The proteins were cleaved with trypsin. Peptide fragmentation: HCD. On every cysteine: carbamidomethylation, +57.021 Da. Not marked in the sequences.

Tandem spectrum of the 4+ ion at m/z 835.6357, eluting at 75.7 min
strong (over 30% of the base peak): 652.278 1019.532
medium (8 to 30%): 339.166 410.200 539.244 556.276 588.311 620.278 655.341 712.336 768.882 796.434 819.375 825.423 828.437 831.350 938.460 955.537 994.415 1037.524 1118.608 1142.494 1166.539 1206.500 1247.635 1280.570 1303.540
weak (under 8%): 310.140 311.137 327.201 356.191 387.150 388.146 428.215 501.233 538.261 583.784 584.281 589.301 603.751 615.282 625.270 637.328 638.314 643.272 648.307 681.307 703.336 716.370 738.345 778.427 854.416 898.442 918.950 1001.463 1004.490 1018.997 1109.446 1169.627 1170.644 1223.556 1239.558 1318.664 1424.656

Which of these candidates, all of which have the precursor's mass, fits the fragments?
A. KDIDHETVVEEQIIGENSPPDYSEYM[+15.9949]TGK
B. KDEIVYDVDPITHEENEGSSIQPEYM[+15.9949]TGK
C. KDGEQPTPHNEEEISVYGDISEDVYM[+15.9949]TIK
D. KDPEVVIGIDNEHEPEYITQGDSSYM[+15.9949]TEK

Answer: A (KDIDHETVVEEQIIGENSPPDYSEYM[+15.9949]TGK).

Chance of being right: 99%
Matched peaks: 1019.532 -> b9-H2O | 652.278 -> y11++ | 1206.500 -> y10 | 712.336 -> b12++ | 620.278 -> y11-CH4SO++ | 768.882 -> b13++ | 1303.540 -> y11 | 831.350 -> y7 | 1142.494 -> y10-CH4SO | 1037.524 -> b9 | 938.460 -> b8 | 994.415 -> y8 | 825.423 -> b14++ | 1018.997 -> b18++ | 615.282 -> y5 | 310.140 -> int. PPD | 648.307 -> b11++ | 603.751 -> y10++ | 1109.446 -> y9 | 388.146 -> int. GENS | 643.272 -> y11-H2O++ | 1239.558 -> y11-CH4SO | 703.336 -> b12-H2O++ | 387.150 -> int. EEQ | 584.281 -> b10++ isotope | 583.784 -> b10++ | 738.345 -> b6